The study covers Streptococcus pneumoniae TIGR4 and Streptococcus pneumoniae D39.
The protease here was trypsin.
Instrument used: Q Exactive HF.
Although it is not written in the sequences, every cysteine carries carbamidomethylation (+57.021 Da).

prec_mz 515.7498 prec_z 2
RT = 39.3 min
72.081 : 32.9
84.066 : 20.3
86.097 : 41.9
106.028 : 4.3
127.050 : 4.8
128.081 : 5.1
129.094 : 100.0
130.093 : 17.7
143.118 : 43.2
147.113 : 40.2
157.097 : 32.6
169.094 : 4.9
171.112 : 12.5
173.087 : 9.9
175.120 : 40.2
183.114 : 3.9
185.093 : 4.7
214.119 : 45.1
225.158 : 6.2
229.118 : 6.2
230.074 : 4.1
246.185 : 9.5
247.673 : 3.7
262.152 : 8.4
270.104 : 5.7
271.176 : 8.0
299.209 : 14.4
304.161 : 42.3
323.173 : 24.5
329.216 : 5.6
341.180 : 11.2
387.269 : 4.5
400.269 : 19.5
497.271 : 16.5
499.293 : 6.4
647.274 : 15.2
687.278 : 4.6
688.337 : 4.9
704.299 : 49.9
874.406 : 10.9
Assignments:
175.120: y(1)
304.161: y(2)
647.274: y(6)
704.299: y(7)
874.406: y(9)
157.097: b(2)
214.119: b(3)
687.278: y(7)-NH3
143.118: internal-GL-CO
171.112: internal-GL
72.081: imm. V
86.097: imm. L/I
Candidate: GVGLGGGNDER
Match confidence: 0.99
Precursor mass error: +1.1 ppm | Cleavages seen: 6 of 10 | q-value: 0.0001 | Protein: ATP-dependent zinc metalloprotease FtsH (ftsH, O69076) | Location: 296-306 | Order not fixed by the main ion series: G1-V2, G6-D9